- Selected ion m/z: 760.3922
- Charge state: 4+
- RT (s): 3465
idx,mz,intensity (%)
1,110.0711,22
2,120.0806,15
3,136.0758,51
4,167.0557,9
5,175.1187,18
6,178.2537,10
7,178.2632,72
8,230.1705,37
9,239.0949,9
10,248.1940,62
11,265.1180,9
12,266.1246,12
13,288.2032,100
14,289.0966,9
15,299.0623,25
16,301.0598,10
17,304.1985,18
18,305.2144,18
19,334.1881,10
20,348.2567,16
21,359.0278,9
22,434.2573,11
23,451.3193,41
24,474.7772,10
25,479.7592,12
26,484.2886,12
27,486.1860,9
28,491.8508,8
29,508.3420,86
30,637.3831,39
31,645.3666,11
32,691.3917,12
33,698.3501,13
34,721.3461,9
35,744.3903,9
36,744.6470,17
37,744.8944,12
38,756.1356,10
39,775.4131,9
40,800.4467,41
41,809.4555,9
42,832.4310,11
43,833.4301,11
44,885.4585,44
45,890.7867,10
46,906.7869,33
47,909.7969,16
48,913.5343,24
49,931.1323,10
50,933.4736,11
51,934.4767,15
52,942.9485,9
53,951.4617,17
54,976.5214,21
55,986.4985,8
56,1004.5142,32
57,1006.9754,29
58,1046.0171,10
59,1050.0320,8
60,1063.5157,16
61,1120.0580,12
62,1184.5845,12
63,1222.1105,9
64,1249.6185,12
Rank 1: VREVFGSGTAC(+57.02)QVC(+57.02)PVHQILYEGK(+304.21)
How sure: 99%
Monoisotopic mass: 3037.5438 Da
Mass error: -1.4 ppm
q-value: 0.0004
Source protein: Branched-chain-amino-acid aminotransferase, mitochondrial (Bcat2, O35855)
Protein positions: 333-356
Organism: Mus musculus
Measured neutral mass: 3037.540 Da
Assigned peaks:
ion	m/z
immonium H	110.0711
b(2)-NH3++	120.0806
immonium Y	136.0758
internal HQ	266.1246
internal C(+57.02)Q	289.0966
cleaved tag	305.2144
internal PVH	334.1881
y(1)	451.3193
b(4)	484.2886
y(2)	508.3420
y(3)	637.3831
parent-NH3++++	756.1356
b(7)	775.4131
y(4)	800.4467
b(8)	832.4310
b(8) 13C	833.4301
y(21)+++	885.4585
y(5)	913.5343
b(9)	933.4736
b(17)++	942.9485
a(10)	976.5214
b(10)-H2O	986.4985
b(10)	1004.5142
b(18)++	1006.9754
b(19)++	1063.5157
b(20)++	1120.0580

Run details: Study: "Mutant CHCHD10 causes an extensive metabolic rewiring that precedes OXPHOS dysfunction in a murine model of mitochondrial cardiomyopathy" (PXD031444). Source organism: Mus musculus. Recorded for this sample: material: heart. The proteins had been digested by trypsin. The peptide ions were fragmented by HCD; the mass spectrometer was Orbitrap Fusion Lumos.